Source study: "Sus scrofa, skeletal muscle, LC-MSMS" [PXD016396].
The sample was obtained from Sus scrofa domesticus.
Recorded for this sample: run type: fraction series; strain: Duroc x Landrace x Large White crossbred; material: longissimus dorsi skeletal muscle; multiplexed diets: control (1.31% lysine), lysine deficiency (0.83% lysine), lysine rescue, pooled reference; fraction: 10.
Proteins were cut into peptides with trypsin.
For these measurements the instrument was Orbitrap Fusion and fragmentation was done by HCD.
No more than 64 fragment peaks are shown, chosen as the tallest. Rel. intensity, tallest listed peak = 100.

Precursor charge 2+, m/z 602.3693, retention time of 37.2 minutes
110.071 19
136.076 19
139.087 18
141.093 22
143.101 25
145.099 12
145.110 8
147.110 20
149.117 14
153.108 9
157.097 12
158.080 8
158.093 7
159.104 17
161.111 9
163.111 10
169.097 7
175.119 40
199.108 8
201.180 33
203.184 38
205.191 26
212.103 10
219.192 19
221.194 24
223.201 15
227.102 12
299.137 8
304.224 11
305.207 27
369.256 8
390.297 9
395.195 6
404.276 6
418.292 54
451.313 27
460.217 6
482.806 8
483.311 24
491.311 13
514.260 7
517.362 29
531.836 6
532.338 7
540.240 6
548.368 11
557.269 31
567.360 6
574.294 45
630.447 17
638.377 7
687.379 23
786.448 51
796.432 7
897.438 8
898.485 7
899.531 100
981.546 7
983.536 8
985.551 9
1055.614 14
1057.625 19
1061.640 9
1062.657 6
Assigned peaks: 158.093 y(1)-NH3, 175.119 y(1), 299.137 internal PNS, 390.297 a(1), 418.292 b(1), 460.217 y(4)-NH3, 517.362 b(2), 557.269 y(5)-NH3, 574.294 y(5), 630.447 b(3), 687.379 y(6), 786.448 y(7)
Call: [iTRAQ8plex]-LVIPNSTR
Estimated probability: 0.95
Neutral mass: 1202.724 Da